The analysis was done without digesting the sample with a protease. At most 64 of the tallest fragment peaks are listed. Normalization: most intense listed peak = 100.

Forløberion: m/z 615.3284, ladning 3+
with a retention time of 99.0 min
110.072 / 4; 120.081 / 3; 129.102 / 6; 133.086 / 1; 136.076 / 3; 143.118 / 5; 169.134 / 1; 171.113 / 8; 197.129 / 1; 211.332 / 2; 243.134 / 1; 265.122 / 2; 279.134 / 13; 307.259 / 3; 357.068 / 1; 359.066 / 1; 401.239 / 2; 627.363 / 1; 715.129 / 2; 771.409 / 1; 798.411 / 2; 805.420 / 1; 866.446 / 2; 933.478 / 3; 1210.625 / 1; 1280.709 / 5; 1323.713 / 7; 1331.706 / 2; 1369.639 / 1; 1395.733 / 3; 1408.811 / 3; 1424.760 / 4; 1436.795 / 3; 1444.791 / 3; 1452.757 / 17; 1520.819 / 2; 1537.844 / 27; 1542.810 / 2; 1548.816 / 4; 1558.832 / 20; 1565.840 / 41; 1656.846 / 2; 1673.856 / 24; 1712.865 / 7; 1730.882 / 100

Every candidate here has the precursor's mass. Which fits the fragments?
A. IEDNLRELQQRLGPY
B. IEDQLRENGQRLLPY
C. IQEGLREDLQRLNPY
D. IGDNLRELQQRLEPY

The answer is D. Matches (b and y ions) = 5 for A, 5 for B, 3 for C and 13 for D.

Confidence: 0.99
Peak identities: 136.076 Imm-Y | 143.118 a_2 | 171.113 b_2 | 243.134 EL internal | 279.134 y_2 | 771.409 y_12-NH3(2+) | 798.411 b_7 | 805.420 y_6 | 933.478 y_7 | 1323.713 b_11 | 1331.706 y_10 | 1408.811 a_12 | 1436.795 b_12 | 1444.791 y_11 | 1537.844 a_13 | 1548.816 b_13-NH3 | 1558.832 y_12 | 1565.840 b_13 | 1656.846 y_13-NH3 | 1673.856 y_13 | 1712.865 y_14-H2O | 1730.882 y_14